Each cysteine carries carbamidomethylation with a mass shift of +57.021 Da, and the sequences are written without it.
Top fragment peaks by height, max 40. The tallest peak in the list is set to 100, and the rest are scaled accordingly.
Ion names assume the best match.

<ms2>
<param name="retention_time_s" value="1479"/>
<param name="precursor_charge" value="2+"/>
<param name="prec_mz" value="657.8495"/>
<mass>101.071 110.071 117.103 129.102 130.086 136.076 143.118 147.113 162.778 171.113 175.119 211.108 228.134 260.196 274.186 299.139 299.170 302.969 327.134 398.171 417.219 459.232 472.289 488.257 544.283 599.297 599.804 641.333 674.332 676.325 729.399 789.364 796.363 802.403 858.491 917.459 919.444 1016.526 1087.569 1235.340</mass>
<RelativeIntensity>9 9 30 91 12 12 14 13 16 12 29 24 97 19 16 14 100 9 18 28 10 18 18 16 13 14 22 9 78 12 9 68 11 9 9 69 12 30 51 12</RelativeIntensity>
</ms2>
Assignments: 175.119 y1 +R; 417.219 y3 +NQ; 488.257 y4 +A; 674.332 y5 +W; 789.364 y6 +D; 917.459 y7 +K; 459.232 y7^2+; 1016.526 y8 +V; 1087.569 y9 +A; 544.283 y9^2+; 228.134 b2 +VQ; 299.170 b3 +A; 599.804 y10-NH3^2+; 211.108 b2-NH3; 143.118 AV-CO internal; 171.113 AV internal; 101.071 imm Q
Proposed sequence: VQAVKDWANQR
Estimated confidence: 0.99
Formula: C57H91N19O17; Theoretical neutral mass: 1313.6840 Da; Bonds covered: 8 of 10; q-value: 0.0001; Source protein: Coilin (COIL, P38432); Protein positions: 205-215; Order not shown by the fragments: V1-Q2, N9-Q10

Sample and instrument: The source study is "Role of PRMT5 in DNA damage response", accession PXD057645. The sample derives from Homo sapiens. Proteins were proteolysed with trypsin. The spectra come from Orbitrap Exploris 240, and fragmentation was by HCD.